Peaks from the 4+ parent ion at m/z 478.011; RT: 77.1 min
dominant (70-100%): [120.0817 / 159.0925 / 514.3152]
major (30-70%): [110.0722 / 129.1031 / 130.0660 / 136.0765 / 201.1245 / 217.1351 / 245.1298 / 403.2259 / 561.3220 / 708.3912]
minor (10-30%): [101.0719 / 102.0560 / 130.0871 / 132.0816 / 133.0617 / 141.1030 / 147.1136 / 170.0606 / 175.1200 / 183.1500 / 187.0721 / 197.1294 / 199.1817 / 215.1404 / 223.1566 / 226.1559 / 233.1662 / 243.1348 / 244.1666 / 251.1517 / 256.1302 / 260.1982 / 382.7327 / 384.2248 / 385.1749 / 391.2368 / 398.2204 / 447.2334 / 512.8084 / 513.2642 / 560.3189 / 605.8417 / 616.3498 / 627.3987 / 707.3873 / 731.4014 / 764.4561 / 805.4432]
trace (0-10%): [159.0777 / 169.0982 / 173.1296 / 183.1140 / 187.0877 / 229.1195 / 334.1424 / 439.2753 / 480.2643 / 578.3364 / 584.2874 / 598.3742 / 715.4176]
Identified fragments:
102.06: E immonium
110.07: H immonium
120.08: F immonium
159.09: W immonium
175.12: y1
226.16: b2
256.13: int. PSA
334.14: int. GEF
382.73: y6^2+
384.22: b4
385.17: int. PSAE
398.22: int. FLH
439.28: y7^2+
512.81: y8^2+
513.26: b5
514.32: y4
605.84: y10^2+
627.40: y5
764.46: y6
Plausible peptides:
- KPSAEWGEFLHIPNKR	0.99
Modified residues: none; Theoretical neutral mass: 1908.0006 Da; Intensity explained: 42%; Backbone bonds with an ion: 10 of 15; Species: Candida albicans

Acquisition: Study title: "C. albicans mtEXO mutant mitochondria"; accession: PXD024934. The sample was taken from Candida albicans. Experimental condition: material: isolated mitochondria; extract: FASP trypsin digest. The proteins underwent trypsin digestion. The instrument in this experiment was LTQ Orbitrap Elite; ions were fragmented by HCD.